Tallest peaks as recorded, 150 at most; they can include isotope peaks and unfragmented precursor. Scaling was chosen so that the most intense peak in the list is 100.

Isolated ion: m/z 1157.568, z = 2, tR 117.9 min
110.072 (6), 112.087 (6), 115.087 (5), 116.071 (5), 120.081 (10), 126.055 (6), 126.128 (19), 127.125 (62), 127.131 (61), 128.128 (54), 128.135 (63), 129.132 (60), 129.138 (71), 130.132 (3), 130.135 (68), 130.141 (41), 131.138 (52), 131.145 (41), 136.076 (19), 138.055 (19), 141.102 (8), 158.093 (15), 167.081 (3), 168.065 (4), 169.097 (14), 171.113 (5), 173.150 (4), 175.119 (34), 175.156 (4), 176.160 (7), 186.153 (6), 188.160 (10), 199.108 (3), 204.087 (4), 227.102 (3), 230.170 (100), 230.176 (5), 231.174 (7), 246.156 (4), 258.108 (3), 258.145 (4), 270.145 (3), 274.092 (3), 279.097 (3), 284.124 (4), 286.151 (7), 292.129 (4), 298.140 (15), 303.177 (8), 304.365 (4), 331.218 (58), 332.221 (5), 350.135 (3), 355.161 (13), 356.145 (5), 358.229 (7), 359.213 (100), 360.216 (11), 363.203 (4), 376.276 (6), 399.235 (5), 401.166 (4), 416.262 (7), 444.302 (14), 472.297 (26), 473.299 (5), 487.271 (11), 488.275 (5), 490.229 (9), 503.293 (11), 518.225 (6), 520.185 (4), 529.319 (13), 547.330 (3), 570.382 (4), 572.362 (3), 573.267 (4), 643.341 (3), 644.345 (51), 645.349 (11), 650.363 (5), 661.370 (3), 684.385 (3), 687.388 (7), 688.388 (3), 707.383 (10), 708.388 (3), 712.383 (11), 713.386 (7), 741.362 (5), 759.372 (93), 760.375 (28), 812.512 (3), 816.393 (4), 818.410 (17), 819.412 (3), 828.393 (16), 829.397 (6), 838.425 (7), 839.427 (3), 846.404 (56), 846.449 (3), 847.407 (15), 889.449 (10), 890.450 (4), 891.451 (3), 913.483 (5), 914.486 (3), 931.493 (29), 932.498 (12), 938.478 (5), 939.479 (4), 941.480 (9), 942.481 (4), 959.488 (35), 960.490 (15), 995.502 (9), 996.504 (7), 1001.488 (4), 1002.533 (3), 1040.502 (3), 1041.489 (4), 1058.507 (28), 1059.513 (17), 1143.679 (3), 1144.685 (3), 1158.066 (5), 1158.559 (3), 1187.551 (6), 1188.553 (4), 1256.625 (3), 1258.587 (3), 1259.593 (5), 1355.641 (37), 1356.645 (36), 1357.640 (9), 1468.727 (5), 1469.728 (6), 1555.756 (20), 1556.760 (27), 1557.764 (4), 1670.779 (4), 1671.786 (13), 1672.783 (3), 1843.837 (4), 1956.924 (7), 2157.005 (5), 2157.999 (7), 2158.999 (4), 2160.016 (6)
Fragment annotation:
- 175.119: y1
- 246.156: y2
- 303.177: y3
- 416.262: y4
- 503.293: y5
- 650.363: y6
- 707.383: y7
- 838.425: y8
- 1001.488: y9
- 1058.507: y10
- 1187.551: y11
- 1258.587: y12
- 1355.641: y13
- 1468.727: y14
- 1555.756: y15
- 1670.779: y16
- 359.213: b1
- 472.297: b2
- 529.319: b3
- 644.345: b4
- 759.372: b5
- 846.404: b6
- 959.488: b7
- 1256.625: b10
- 158.093: y1-NH3
- 286.151: y3-NH3
- 399.235: y4-NH3
- 1040.502: y10-H2O
- 1041.489: y10-NH3
- 741.362: b5-H2O
- 828.393: b6-H2O
- 941.480: b7-H2O
- 331.218: a1
- 444.302: a2
- 818.410: a6
- 931.493: a7
- 141.102: int PA-CO
- 169.097: int PA
- 171.113: int LG
- 258.108: int AEG
- 258.145: int SLG
- 292.129: int GFS
- 298.140: int PAE
- 350.135: int EGY
- 355.161: int PAEG
- 401.166: int LGDD
- 518.225: int PAEGY
- 112.087: imm R-NH3
- 120.081: imm F
- 136.076: imm Y
- 230.170: whole tag
- 126.128: reporter
- 127.125: reporter
- 127.131: reporter
- 128.128: reporter
- 128.135: reporter
- 129.132: reporter
- 129.138: reporter
- 130.132: reporter
- 130.135: reporter
- 130.141: reporter
- 131.138: reporter
- 131.145: reporter
- 231.174: whole tag M+1
- 332.221: a1 M+1
- 360.216: b1 M+1
- 473.299: b2 M+1
- 645.349: b4 M+1
- 708.388: y7 M+1
- 760.375: b5 M+1
- 819.412: a6 M+1
- 829.397: b6-H2O M+1
- 839.427: y8 M+1
- 847.407: b6 M+1
- 932.498: a7 M+1
- 942.481: b7-H2O M+1
- 960.490: b7 M+1
- 1059.513: y10 M+1
- 1188.553: y11 M+1
- 1259.593: y12 M+1
- 1356.645: y13 M+1
- 1357.640: y13 M+2
- 1469.728: y14 M+1
- 1556.760: y15 M+1
- 1557.764: y15 M+2
Putative IDs:
1) [TMT6plex]-ELGDDSLPAEGYMGFSLGAR, probability 99%
Formula: C98[13C]4H157N24[15N]O34S; Share of listed intensity explained: 84%; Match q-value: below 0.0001; Stretches of unproven order: none

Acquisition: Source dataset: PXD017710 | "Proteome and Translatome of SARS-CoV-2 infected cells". Sample: Homo sapiens. Proteolytic enzyme: trypsin. Spectra were acquired by HCD fragmentation; the instrument was Q Exactive HF.